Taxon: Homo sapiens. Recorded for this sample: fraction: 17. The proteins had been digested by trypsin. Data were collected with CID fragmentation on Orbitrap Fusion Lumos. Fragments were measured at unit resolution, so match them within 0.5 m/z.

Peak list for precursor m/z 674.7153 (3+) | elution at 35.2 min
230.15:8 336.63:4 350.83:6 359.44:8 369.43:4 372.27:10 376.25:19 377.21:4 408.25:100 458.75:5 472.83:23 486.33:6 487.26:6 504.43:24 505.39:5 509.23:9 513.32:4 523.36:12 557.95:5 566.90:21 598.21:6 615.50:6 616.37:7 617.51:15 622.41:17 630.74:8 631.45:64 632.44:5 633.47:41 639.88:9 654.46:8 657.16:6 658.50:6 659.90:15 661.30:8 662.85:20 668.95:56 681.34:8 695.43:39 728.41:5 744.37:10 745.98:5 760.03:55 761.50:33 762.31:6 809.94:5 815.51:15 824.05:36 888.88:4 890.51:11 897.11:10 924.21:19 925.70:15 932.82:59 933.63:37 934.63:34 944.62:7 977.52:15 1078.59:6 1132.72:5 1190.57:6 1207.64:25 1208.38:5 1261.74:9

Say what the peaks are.
b2^2+ at 350.83; y1 at 376.25; y1 isotope at 377.21; b3^2+ at 408.25; b4^2+ at 472.83; y2-18 at 486.33; y2-17 at 487.26; y2 at 504.43; y2 isotope at 505.39; b5^2+ at 523.36; b6-18^2+ at 557.95; b6^2+ at 566.90; y3-18 at 615.50; y3-17 at 616.37; b7-18^2+ at 622.41; b7^2+ at 631.45; y3 at 633.47; parent-18^3+ at 668.95; b8^2+ at 695.43; y4-17 at 744.37; b9^2+ at 760.03; y4 at 761.50; y4 isotope at 762.31; b3 at 815.51; b10^2+ at 824.05; y5 at 890.51; b4 at 944.62; y6 at 977.52; y7 at 1078.59; b6 at 1132.72; y8-17 at 1190.57; y8 at 1207.64; b7 at 1261.74

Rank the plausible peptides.
[TMT6plex]-K[TMT6plex]IDETSEQEQK[TMT6plex], probability 0.99

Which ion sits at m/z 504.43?
m/z 504.43 is due to y2, that is, the last 2 residues (QK), charge 1+.

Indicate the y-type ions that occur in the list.
y1, y2, y3, y4, y5, y6, y7 and y8.

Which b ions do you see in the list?
b2, b3, b4, b5, b6, b7, b8, b9 and b10.